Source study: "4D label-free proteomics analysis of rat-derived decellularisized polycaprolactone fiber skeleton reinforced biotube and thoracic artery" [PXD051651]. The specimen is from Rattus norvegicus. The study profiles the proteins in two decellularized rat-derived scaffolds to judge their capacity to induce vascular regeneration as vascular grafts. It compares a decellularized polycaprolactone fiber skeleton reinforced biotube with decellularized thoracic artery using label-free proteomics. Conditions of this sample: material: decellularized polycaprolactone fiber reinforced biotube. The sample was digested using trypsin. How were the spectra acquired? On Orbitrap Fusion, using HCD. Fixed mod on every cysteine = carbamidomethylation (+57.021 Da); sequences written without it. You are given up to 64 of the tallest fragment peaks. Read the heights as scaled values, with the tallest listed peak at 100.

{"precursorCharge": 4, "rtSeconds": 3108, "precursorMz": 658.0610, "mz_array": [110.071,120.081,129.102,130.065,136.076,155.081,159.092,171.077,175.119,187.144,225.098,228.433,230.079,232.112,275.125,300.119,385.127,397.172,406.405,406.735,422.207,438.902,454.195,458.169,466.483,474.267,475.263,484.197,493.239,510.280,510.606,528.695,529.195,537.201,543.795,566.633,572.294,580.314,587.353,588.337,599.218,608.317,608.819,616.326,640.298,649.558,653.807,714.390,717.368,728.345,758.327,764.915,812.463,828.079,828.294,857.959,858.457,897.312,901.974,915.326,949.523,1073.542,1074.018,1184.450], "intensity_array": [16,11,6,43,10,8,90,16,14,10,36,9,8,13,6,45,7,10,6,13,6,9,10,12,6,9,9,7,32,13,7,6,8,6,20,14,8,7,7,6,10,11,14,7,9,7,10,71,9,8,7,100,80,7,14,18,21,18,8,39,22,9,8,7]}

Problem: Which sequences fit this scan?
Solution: {"SHCVDDNSWTLVEHHPQLGLER": "99%"}

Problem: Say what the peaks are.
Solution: {"imm. H": 110.071, "imm. W": 159.092, "y1": 175.119, "b2": 225.098, "internal DN": 230.079, "internal HH": 275.125, "b5++": 300.119, "b3": 385.127, "y7++": 406.735, "y11+++": 438.902, "b8++": 458.169, "y4": 474.267, "y8++": 475.263, "b4": 484.197, "y13+++": 510.280, "y9++": 543.795, "y5": 587.353, "b5": 599.218, "y10++": 608.317, "y10++ M+1": 608.819, "parent-NH3++++": 653.807, "y12++": 714.390, "y13++": 764.915, "y7": 812.463, "b7": 828.294, "y14++": 857.959, "y14++ M+1": 858.457, "b8-H2O": 897.312, "b8": 915.326, "y8": 949.523, "b10-H2O": 1184.450}

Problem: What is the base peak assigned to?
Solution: The ion observed at m/z 764.915 is y13++. It represents the last 13 residues (TLVEHHPQLGLER), charge 2+.

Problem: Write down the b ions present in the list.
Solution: b2, b3, b4, b5, b7 and b8.